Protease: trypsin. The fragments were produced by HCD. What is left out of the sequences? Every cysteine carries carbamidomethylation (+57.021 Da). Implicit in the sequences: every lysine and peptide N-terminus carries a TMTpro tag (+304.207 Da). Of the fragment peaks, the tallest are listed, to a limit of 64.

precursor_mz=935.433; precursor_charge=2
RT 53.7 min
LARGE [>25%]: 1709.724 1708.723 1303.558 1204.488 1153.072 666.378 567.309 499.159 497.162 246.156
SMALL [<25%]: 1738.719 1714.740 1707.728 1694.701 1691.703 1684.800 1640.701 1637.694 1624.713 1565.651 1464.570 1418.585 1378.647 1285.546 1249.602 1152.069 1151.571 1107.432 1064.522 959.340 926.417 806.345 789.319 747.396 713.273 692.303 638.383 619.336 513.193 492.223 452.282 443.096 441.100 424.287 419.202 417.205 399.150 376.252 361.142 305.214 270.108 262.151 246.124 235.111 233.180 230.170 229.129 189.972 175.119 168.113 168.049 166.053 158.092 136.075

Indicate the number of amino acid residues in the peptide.
14 residues.

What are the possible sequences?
{"FDVPGDENAEMDAR": "99%"}

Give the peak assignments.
[(175.119, "y1"), (246.156, "y2"), (492.223, "y4"), (692.303, "y6"), (806.345, "y7"), (1107.432, "y10"), (1204.488, "y11"), (1303.558, "y12"), (1418.585, "y13"), (452.282, "b1"), (567.309, "b2"), (666.378, "b3"), (1064.522, "b7"), (1249.602, "b9"), (1378.647, "b10"), (1624.713, "b12"), (158.092, "y1-NH3"), (229.129, "y2-NH3"), (789.319, "y7-NH3"), (1285.546, "y12-H2O"), (424.287, "a1"), (638.383, "a3"), (270.108, "int(PGD)"), (399.150, "int(PGDE)"), (513.193, "int(PGDEN)"), (305.214, "whole tag")]

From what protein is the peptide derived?
Ras GTPase-activating-like protein IQGAP1 (Iqgap1, Q9JKF1), residues 1369 to 1382.

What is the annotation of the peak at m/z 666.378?
The peak at m/z 666.378 belongs to b3, i.e. the first 3 residues (FDV), charge 1+.

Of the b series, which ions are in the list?
b1, b2, b3, b7, b9, b10 and b12.